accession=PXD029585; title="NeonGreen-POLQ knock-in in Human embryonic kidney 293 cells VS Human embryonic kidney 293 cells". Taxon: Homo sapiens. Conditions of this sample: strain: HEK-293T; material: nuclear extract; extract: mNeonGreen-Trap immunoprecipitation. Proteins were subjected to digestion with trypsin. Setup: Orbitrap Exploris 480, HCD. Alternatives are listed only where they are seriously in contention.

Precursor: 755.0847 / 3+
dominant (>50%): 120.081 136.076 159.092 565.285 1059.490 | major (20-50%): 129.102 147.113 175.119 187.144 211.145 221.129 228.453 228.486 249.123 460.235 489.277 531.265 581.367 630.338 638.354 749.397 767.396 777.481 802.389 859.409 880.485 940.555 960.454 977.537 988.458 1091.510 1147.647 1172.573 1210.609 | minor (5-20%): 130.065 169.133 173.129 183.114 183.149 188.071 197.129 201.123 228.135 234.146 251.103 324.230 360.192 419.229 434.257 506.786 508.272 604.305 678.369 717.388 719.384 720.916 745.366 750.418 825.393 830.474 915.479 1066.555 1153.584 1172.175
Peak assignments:
- 147.113: y1
- 234.146: y2
- 434.257: y4
- 638.354: y6
- 767.396: y7
- 880.485: y8
- 1066.555: y9
- 1153.584: y10
- 1210.609: y11
- 581.367: b5
- 777.481: b7
- 940.555: b8
- 915.479: b16^2
- 129.102: y1-H2O
- 749.397: p-NH3^3
- 324.230: internal PLL
- 360.192: internal PVY
- 120.081: immonium F
- 136.076: immonium Y
- 159.092: immonium W
Peptide: KEPLLPVYLGSWIEGFSLSK
Probability correct: 0.99
Other possibilities: none found
Chemical formula: C109H167N23O29 | Calculated monoisotopic mass: 2262.2300 Da | Error: +1.0 ppm | Matched intensity: 39% | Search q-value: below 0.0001 | From protein: Terminal uridylyltransferase 7 (TUT7, Q5VYS8) | Residues: 474-493 | Order not shown by the fragments: K1-L5, P6-V7, G15-F16, S17-L18